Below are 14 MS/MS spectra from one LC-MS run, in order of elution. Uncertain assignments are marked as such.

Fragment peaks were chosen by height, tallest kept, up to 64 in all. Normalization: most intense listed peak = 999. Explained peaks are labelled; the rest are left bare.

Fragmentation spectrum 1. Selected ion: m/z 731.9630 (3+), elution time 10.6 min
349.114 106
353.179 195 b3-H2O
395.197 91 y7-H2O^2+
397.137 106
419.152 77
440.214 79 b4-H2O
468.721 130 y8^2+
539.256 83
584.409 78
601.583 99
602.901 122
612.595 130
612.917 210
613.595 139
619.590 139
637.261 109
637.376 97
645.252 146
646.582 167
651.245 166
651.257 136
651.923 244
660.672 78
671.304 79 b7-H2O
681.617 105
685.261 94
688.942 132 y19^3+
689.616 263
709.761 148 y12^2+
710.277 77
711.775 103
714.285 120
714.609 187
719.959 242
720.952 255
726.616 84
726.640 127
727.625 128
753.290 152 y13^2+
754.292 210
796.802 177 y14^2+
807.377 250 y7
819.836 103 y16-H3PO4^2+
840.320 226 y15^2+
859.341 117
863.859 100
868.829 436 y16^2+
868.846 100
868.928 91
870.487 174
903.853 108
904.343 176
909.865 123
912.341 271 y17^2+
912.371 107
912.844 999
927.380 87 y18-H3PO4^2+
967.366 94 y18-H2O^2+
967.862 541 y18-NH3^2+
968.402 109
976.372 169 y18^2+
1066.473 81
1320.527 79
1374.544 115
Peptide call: EIQSGSSSS[+79.9663]DAEESSEDNKK
P(correct): 0.45
Lower-ranked matches: EIQSGSSS[+79.9663]SDAEESSEDNKK, 0.20; EIQSGSSSSDAEES[+79.9663]SEDNKK, 0.10; EIQSGSSSSDAEESS[+79.9663]EDNKK, 0.05
Protein's organism: Homo sapiens | Observed mass: 2192.867 Da

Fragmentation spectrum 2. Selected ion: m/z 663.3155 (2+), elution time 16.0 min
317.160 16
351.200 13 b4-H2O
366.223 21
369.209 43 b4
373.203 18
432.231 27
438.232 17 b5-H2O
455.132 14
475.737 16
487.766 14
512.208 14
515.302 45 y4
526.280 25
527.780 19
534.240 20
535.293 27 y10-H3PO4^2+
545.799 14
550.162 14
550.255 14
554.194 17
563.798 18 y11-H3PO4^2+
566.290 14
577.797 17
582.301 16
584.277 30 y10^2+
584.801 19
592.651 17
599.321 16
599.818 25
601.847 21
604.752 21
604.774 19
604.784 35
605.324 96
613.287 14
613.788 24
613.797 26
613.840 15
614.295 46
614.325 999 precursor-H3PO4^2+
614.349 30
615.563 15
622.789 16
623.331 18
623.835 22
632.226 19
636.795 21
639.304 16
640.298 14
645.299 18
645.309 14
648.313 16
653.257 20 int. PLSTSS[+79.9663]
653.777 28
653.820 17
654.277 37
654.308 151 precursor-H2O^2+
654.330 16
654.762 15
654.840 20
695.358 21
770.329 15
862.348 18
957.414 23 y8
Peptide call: TGPLSTSS[+79.9663]PSRR
P(correct): 0.65
Lower-ranked matches: TGPLS[+79.9663]TSSPSRR, 0.10; TGPLSTS[+79.9663]SPSRR, 0.10
Protein's organism: Homo sapiens | Observed mass: 1324.616 Da

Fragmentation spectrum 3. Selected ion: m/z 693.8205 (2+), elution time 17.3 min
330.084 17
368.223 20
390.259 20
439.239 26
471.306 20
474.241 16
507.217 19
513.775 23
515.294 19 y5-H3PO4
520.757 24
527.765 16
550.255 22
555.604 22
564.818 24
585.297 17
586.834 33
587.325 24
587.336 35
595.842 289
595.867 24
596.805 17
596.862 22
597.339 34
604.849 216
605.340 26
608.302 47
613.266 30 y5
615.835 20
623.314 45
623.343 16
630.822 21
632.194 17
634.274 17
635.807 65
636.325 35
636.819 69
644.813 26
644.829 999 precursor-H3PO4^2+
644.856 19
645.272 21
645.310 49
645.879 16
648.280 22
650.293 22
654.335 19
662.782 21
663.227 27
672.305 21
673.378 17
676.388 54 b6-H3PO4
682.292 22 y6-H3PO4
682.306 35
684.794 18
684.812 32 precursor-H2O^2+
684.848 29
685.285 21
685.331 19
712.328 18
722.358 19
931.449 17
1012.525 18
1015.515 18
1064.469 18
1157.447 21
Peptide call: TVLRHS[+79.9663]GS[+79.9663]LTR
P(correct): 0.35
Lower-ranked matches: TVLRHS[+79.9663]GSLT[+79.9663]R, 0.15; T[+79.9663]VLRHSGS[+79.9663]LTR, 0.05
Observed mass: 1385.626 Da

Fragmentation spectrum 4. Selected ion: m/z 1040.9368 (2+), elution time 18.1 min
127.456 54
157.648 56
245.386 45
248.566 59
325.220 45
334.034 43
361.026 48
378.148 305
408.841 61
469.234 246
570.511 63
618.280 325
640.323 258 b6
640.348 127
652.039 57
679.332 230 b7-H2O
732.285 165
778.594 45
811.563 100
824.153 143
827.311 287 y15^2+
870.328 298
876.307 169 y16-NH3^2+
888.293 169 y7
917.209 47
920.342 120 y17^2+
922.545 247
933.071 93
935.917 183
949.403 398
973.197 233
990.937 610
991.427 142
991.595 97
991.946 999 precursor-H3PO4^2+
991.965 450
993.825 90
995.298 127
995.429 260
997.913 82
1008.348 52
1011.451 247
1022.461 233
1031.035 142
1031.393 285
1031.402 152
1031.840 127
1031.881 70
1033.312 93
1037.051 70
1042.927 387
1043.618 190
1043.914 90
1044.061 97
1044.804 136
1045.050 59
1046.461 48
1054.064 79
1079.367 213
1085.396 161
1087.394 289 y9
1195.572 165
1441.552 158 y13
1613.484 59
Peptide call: IKADPDGPEAQAEAC[+57.0215]S[+79.9663]GER
P(correct): 0.90
Monoisotopic mass: 2079.8569 Da | Precursor error: +1.0 ppm | Bond coverage: 5 of 18 | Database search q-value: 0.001 | Protein's organism: Homo sapiens | Observed mass: 2079.859 Da

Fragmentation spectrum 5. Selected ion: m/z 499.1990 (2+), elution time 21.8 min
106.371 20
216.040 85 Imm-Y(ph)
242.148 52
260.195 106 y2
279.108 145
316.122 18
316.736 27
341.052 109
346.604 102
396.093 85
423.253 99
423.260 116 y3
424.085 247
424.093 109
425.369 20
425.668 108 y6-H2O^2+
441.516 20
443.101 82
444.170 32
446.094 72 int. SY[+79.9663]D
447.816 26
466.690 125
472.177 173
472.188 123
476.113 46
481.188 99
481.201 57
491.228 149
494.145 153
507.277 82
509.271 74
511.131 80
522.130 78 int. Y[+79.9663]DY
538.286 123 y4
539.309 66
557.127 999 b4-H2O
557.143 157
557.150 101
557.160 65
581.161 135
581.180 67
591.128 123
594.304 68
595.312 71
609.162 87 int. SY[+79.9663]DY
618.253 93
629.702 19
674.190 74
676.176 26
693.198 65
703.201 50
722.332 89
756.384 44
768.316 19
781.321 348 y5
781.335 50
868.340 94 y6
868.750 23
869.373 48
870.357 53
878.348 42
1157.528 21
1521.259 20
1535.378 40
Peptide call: ESY[+79.9663]DYLK
P(correct): 0.99
Monoisotopic mass: 996.3841 Da | Precursor error: -0.7 ppm | Bond coverage: 5 of 6 | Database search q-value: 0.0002 | Protein's organism: Homo sapiens | Observed mass: 996.383 Da

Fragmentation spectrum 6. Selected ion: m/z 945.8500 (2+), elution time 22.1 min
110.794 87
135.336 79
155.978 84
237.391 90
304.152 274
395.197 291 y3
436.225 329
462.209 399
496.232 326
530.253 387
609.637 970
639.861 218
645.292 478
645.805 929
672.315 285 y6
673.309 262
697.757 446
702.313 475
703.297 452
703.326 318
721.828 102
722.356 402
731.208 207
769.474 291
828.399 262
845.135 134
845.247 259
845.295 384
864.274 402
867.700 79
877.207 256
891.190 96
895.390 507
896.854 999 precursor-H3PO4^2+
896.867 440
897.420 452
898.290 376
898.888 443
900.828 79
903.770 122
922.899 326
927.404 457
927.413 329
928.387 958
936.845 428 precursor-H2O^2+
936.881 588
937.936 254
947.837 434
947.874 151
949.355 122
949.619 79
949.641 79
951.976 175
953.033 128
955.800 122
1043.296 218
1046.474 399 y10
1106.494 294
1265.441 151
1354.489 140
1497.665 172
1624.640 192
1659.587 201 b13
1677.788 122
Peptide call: YY[+79.9663]DS[+79.9663]RPGGYGYGYGR
P(correct): 0.60
Lower-ranked matches: Y[+79.9663]YDS[+79.9663]RPGGYGYGYGR, 0.15; Y[+79.9663]Y[+79.9663]DSRPGGYGYGYGR, 0.10
Protein's organism: Homo sapiens | Observed mass: 1889.685 Da

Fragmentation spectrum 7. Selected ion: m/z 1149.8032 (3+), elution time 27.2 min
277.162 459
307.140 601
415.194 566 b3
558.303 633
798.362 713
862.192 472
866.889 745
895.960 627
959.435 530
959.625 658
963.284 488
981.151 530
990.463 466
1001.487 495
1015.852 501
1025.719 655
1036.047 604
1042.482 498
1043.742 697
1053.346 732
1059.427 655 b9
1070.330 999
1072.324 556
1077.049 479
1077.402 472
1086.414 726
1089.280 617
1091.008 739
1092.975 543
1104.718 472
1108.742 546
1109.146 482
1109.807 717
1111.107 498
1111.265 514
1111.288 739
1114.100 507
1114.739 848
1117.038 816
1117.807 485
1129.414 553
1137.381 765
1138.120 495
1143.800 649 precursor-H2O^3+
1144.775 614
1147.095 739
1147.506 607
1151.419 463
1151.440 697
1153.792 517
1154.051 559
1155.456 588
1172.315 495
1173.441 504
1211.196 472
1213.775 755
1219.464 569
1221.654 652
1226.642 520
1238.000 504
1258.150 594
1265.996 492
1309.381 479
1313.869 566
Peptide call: REESPMDVDQPSPSAQDTQSIAS[+79.9663]DGT[+79.9663]PQGEK
P(correct): 0.10
Lower-ranked matches: REESPMDVDQPS[+79.9663]PSAQDTQSIAS[+79.9663]DGTPQGEK, 0.10; QC[+57.0215]SRHAFC[+57.0215]TDYATGFC[+57.0215]C[+57.0215]HC[+57.0215]QSKFYGNGK, 0.10; REESPMDVDQPS[+79.9663]PSAQDTQSIASDGT[+79.9663]PQGEK, 0.05
Observed mass: 3446.388 Da

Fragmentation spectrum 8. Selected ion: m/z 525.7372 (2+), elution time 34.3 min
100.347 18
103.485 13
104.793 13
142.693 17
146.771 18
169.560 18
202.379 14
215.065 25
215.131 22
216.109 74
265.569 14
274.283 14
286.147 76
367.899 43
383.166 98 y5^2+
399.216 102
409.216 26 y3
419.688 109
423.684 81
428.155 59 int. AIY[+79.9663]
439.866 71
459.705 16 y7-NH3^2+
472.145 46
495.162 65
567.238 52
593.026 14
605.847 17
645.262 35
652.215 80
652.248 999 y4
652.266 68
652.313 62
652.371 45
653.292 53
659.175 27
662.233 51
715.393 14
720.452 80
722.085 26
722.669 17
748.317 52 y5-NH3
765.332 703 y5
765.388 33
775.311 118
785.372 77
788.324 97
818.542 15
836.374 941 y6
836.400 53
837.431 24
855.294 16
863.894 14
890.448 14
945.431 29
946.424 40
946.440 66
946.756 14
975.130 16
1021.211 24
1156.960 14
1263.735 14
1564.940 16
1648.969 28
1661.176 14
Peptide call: DVAIY[+79.9663]FSR
P(correct): 0.90
Monoisotopic mass: 1049.4583 Da | Precursor error: +1.5 ppm | Bond coverage: 4 of 7 | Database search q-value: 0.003 | Protein's organism: Homo sapiens | Observed mass: 1049.460 Da

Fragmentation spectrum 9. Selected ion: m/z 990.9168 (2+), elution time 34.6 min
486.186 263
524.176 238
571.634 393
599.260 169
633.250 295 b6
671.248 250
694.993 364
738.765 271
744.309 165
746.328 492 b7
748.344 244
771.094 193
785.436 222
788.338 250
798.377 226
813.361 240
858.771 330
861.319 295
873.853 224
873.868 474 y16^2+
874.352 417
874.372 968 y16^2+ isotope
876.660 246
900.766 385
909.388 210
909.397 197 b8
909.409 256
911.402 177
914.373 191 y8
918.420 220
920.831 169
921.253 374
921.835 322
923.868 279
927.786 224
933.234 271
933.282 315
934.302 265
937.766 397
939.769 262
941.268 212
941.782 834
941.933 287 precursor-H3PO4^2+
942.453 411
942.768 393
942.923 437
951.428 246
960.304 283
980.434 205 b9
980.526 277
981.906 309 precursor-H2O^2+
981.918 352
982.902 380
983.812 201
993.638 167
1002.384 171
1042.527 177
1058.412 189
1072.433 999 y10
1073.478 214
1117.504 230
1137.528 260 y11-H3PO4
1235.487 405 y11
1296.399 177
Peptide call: FSPDGELYASGS[+79.9663]EDGTLR
P(correct): 0.40
Lower-ranked matches: FSPDGELYASGSEDGT[+79.9663]LR, 0.35; FSPDGELYAS[+79.9663]GSEDGTLR, 0.15
Protein's organism: Homo sapiens | Observed mass: 1979.819 Da

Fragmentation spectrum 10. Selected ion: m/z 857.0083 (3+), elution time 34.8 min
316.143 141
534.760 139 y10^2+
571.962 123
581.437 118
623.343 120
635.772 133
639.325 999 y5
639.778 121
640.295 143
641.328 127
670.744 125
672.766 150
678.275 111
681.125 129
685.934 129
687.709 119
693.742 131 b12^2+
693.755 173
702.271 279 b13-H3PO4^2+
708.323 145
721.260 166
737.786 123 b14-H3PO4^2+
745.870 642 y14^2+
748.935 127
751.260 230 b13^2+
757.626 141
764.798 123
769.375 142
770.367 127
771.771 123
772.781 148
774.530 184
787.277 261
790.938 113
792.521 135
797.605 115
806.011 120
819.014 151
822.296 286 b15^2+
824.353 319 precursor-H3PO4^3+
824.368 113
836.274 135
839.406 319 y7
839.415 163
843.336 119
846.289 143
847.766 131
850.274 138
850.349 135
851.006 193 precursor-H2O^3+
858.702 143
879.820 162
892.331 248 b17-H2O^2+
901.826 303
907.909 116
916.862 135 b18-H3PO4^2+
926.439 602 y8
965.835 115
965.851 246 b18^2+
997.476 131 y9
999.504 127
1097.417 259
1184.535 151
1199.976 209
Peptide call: TATC[+57.0215]HS[+79.9663]SSS[+79.9663]PPIDAASAEPYGFR
P(correct): 0.15
Lower-ranked matches: TATC[+57.0215]HSS[+79.9663]SS[+79.9663]PPIDAASAEPYGFR, 0.15; T[+79.9663]ATC[+57.0215]HSSSS[+79.9663]PPIDAASAEPYGFR, 0.10; TATC[+57.0215]HSSS[+79.9663]S[+79.9663]PPIDAASAEPYGFR, 0.05
Observed mass: 2568.003 Da

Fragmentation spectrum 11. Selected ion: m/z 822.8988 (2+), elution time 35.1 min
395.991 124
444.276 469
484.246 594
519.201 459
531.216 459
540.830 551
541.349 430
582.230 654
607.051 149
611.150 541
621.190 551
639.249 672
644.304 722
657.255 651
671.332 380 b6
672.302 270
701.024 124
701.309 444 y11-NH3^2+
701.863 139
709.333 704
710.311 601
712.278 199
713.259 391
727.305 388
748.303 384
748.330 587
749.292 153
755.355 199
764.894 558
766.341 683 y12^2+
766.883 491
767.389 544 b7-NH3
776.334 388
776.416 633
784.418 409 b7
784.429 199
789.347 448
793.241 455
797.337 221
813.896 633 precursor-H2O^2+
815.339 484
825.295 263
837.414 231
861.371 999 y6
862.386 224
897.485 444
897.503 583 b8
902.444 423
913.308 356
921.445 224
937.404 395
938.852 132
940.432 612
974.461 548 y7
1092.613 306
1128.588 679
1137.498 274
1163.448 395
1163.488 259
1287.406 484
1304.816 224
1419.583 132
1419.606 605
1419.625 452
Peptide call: IINTDNLLTEY[+79.9663]QK
P(correct): 0.85
Monoisotopic mass: 1643.7808 Da | Precursor error: +1.4 ppm | Bond coverage: 4 of 12 | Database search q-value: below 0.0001 | Protein's organism: Homo sapiens | Observed mass: 1643.783 Da

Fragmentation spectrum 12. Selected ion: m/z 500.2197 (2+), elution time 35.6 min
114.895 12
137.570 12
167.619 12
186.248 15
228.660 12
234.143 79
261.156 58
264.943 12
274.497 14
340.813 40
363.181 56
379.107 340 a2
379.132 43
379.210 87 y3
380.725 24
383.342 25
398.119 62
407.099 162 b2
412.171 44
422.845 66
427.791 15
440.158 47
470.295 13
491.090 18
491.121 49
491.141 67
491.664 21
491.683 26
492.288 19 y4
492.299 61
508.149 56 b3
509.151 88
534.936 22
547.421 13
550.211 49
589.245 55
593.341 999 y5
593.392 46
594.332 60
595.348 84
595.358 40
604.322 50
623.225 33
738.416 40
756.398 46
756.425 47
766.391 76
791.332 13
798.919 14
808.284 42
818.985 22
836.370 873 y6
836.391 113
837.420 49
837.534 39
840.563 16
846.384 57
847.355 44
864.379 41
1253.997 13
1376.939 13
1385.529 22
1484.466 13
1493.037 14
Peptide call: YY[+79.9663]TLFGR
P(correct): 0.90
Lower-ranked matches: Y[+79.9663]YTLFGR, 0.05
Monoisotopic mass: 998.4263 Da | Precursor error: -1.4 ppm | Bond coverage: 4 of 6 | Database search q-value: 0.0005 | Protein's organism: Homo sapiens | Observed mass: 998.425 Da

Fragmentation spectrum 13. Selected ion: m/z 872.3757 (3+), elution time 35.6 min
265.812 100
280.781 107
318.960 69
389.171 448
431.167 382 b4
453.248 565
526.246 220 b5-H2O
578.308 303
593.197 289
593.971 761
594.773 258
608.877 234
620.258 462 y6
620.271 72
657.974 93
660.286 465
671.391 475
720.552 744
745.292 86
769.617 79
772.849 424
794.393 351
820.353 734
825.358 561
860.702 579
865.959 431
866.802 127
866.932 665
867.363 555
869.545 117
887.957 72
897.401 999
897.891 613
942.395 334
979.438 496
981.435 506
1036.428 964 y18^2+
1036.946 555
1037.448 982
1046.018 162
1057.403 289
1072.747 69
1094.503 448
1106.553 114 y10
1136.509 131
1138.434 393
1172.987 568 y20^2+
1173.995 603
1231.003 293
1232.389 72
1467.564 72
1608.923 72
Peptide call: GVNC[+57.0215]IDYY[+79.9663]SGGDKPYLISGADDR
P(correct): 0.45
Lower-ranked matches: GVNC[+57.0215]IDYYSGGDKPY[+79.9663]LISGADDR, 0.25; GVNC[+57.0215]IDY[+79.9663]YSGGDKPYLISGADDR, 0.15
Protein's organism: Homo sapiens | Observed mass: 2614.105 Da

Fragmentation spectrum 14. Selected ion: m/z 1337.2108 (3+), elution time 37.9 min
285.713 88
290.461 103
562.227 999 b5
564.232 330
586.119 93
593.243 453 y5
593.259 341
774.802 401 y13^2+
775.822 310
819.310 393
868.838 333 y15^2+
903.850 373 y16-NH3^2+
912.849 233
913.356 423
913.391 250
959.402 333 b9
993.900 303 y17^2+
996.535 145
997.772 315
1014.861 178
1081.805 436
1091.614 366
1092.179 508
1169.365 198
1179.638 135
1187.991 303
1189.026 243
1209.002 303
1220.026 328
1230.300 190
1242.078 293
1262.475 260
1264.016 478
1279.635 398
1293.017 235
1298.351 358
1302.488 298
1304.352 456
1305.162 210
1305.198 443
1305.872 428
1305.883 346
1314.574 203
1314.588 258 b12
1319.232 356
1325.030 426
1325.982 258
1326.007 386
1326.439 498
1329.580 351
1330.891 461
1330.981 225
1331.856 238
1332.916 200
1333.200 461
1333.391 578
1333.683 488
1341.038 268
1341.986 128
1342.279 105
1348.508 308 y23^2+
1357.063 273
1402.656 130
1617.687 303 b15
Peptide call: GDFQNPGDQELLSSEENYYSTSYSQSDSQC[+57.0215]GS[+79.9663]PPR
P(correct): 0.35
Lower-ranked matches: GDFQNPGDQELLSSEENYYSTSY[+79.9663]SQSDSQC[+57.0215]GSPPR, 0.15
Observed mass: 4008.611 Da

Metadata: Organism of origin: Homo sapiens. Recorded for this sample: strain: HEK293T; material: cell lysate; extract: TiO2 phosphopeptide enrichment. The proteins had been digested by trypsin.